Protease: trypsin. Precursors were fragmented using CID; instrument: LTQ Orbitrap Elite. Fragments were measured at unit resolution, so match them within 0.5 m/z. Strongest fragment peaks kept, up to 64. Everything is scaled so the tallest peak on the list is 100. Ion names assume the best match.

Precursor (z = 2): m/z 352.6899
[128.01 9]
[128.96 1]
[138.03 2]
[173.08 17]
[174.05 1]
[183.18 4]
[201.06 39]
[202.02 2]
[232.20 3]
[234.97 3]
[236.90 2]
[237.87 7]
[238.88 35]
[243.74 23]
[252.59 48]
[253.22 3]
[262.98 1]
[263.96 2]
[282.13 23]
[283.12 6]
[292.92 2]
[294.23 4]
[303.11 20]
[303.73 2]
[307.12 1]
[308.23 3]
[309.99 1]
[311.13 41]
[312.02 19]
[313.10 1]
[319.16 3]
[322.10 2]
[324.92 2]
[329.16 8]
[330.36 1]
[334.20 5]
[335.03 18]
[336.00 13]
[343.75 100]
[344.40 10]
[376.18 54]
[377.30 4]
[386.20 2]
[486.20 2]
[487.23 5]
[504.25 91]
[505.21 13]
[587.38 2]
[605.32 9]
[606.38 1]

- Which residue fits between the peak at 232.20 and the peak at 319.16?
  The peaks are 86.96 apart, matching serine (S) with residue mass 87.03.

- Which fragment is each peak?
  232.20 = y2 +GR; 319.16 = y3 +S; 376.18 = y4 +G; 504.25 = y5 +Q; 252.59 = y5++; 605.32 = y6 +T; 303.11 = y6++; 201.06 = b2 +VT; 329.16 = b3 +Q; 386.20 = b4 +G; 486.20 = y5-H2O; 487.23 = y5-NH3; 243.74 = y5-H2O++; 183.18 = b2-H2O; 311.13 = b3-H2O; 173.08 = a2; 343.75 = precursor-H2O++; 377.30 = y4 M+1; 505.21 = y5 M+1; 606.38 = y6 M+1

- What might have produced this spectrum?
  VTQGSGR (0.99)

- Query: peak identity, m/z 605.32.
  Peak m/z 605.32 -> y6: the last 6 residues (TQGSGR), charge 1+.

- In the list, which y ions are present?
  y2, y3, y4, y5 and y6.

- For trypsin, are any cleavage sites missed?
  Zero.